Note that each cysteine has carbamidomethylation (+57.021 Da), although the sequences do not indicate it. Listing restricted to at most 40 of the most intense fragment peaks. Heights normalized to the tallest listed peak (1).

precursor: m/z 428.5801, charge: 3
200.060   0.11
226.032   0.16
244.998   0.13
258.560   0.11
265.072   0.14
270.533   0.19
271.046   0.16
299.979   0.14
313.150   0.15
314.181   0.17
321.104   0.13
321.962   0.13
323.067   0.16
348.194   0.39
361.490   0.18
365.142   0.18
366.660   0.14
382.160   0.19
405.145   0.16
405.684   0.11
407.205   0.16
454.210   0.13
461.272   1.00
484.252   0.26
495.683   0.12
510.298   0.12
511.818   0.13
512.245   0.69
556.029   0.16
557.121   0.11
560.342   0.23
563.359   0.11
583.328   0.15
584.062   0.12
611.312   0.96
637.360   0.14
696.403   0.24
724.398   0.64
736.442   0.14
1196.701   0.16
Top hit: SSSHIVLVISNK
How sure: 0.99
Modifications: none | Bond coverage: 7 of 11 | Measured neutral mass: 1282.718 Da | Stretches of unproven order: H4-I5, S10-K12
Identified fragments: y3 +SNK = 348.194, y4 +I = 461.272, y5 +V = 560.342, y9++ = 511.818, y11 +SS = 1196.701, b5 = 512.245, b6 +V = 611.312, b7 +L = 724.398, a5 = 484.252, a7 = 696.403

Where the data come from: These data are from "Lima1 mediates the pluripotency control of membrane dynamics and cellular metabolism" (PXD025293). The biological source of the sample is Mus musculus. The study examines the role of Lima1 in mouse embryos and pluripotent stem cells, including its control by the naive pluripotency circuit and its function in membrane blebbing and mitochondrial energetics. This proteomics dataset identifies potential Lima1 interactors by proximity-dependent biotinylation followed by enrichment of biotinylated peptides. The sample: treatment: proximity-dependent biotinylation of Lima1 interactors; extract: anti-biotin antibody enrichment of biotinylated peptides. Protein cleavage by trypsin. The measurements were made on timsTOF Pro. These are deconvoluted peaks, so an ion of higher charge, the precursor included, can appear at its 1+ m/z.